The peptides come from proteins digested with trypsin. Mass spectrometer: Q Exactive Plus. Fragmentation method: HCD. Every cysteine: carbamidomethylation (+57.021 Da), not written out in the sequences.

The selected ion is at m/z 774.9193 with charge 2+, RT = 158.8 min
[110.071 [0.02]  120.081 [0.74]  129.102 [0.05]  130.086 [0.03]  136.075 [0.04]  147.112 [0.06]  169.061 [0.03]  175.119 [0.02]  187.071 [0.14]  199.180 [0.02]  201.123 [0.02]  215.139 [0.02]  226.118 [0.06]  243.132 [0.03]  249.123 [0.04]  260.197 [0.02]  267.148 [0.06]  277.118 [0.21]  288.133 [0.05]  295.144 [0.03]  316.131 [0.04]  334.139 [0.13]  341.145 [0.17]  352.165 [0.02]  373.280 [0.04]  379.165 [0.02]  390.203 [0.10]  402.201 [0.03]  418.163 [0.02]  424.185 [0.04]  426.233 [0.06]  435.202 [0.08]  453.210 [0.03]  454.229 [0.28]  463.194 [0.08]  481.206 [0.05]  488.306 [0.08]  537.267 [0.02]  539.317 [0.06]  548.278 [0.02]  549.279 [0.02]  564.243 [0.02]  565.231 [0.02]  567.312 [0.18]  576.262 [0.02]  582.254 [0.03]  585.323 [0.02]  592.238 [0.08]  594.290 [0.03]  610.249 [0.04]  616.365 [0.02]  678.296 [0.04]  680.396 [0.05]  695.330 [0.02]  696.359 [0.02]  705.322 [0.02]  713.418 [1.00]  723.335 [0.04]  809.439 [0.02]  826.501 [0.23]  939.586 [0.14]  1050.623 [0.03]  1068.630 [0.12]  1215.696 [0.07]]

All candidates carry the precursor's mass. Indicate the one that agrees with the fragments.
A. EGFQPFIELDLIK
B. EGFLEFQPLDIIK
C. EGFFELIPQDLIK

Select C (EGFFELIPQDLIK).

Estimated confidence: 0.99
What each peak is:
y1: 147.11
y2: 260.20
y3: 373.28
y4: 488.31
y5: 616.37
y6: 713.42
y7: 826.50
y8: 939.59
y9: 1068.63
y10: 1215.70
b2: 187.07
b3: 334.14
b4: 481.21
b5: 610.25
b6: 723.34
y1-H2O: 129.10
y1-NH3: 130.09
y9-H2O: 1050.62
b2-H2O: 169.06
b3-H2O: 316.13
b4-H2O: 463.19
b5-H2O: 592.24
b6-H2O: 705.32
a4: 453.21
a5: 582.25
int(EL-CO): 215.14
int(PQ): 226.12
int(EL): 243.13
int(FE-CO): 249.12
int(FF-CO): 267.15
int(FE): 277.12
int(FF): 295.14
int(PQD): 341.15
int(GFF): 352.17
int(FEL): 390.20
int(FFE): 424.19
int(IPQD): 454.23
int(FFEL): 537.27
int(PQDLI): 567.31
immonium F: 120.08